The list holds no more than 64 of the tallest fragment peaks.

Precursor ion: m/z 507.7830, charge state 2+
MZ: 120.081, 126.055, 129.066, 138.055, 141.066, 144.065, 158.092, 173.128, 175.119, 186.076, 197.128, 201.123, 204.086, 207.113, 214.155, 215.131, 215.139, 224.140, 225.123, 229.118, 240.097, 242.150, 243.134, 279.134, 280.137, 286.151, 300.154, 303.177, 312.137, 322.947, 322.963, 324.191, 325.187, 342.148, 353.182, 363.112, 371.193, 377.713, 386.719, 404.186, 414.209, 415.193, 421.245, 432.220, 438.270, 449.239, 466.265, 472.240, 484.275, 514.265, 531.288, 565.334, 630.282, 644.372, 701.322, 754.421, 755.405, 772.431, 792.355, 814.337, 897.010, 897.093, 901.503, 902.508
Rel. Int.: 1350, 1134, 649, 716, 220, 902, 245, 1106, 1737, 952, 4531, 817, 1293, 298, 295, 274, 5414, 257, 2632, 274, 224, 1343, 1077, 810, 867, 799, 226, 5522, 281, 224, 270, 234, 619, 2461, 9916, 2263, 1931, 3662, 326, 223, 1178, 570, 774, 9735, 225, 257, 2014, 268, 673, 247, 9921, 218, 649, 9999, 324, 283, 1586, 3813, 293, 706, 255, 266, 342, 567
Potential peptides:
* ELQLVEQR (confidence 99%)
Chemical formula: C43H75N13O15
Monoisotopic mass: 1013.5506 Da
Matched intensity: 74%
Observed mass: 1013.551 Da
Peptide ends: one end was not made by the enzyme
Residues the ladder does not order: E1-L2
Marked peaks:
y1-NH3	158.092
y1	175.119
VE-CO internal	201.123
LQ-CO internal	214.155
a2	215.139
b2-H2O	225.123
VE internal	229.118
LQ internal	242.150
b2	243.134
y2-NH3	286.151
y2	303.177
b3-H2O	353.182
b3	371.193
y6-H2O(2+)	377.713
y6(2+)	386.719
y3-H2O	414.209
y3-NH3	415.193
y3	432.220
b4-H2O	466.265
b4	484.275
y4-NH3	514.265
y4	531.288
b5-H2O	565.334
y5	644.372
y6-H2O	754.421
y6-NH3	755.405
y6	772.431

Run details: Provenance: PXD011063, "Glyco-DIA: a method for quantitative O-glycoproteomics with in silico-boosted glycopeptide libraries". This one is from Homo sapiens. Sample details: material: serum; depletion: top 12 abundant proteins depleted; extract: Jacalin lectin enrichment (T/Tn glycopeptides), high-pH fractionated. The sample was digested using trypsin. Fragment spectra were generated by HCD and measured on Orbitrap Fusion.